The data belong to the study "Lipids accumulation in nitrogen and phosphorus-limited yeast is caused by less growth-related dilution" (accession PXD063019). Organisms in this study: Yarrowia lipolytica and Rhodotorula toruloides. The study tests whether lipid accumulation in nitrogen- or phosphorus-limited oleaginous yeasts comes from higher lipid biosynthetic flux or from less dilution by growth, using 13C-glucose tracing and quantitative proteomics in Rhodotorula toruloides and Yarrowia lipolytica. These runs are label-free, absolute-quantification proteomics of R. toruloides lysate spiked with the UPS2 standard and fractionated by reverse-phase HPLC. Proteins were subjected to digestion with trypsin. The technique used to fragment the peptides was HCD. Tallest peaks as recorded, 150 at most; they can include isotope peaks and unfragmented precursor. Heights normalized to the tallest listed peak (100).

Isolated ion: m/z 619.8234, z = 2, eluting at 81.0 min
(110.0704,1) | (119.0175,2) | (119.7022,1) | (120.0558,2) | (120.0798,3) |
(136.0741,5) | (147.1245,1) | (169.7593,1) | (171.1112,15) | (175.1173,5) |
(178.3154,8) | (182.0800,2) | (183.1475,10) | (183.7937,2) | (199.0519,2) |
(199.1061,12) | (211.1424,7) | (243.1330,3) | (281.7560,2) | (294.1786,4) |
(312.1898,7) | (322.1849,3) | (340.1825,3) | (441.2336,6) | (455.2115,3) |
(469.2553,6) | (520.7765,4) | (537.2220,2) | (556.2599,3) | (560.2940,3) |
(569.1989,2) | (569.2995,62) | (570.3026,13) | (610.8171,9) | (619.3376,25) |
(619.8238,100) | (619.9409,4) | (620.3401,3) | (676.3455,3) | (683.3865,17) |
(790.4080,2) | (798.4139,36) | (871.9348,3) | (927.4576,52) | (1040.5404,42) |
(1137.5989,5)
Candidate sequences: {"TPLEDLTFFR": "confident"}
Chemical formula: C58H87N13O17
Matched intensity: 83%
Cleavages seen: 8 of 9
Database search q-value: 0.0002
Residues the ladder does not order: L6-T7
Annotated peaks: 619.8238 -> precursor++, 569.2995 -> y9++, 927.4576 -> y7, 1040.5404 -> y8, 798.4139 -> y6, 683.3865 -> y5, 171.1112 -> a2, 199.1061 -> b2, 183.1475 -> internal PL-CO, 610.8171 -> precursor-H2O++, 312.1898 -> b3, 211.1424 -> internal PL, 441.2336 -> b4, 469.2553 -> y3, 1137.5989 -> y9, 175.1173 -> y1, 294.1786 -> b3-H2O, 520.7765 -> y8++, 120.0798 -> immonium F, 322.1849 -> y2, 560.2940 -> y9-H2O++, 556.2599 -> b5, 455.2115 -> internal PLED, 243.1330 -> internal LE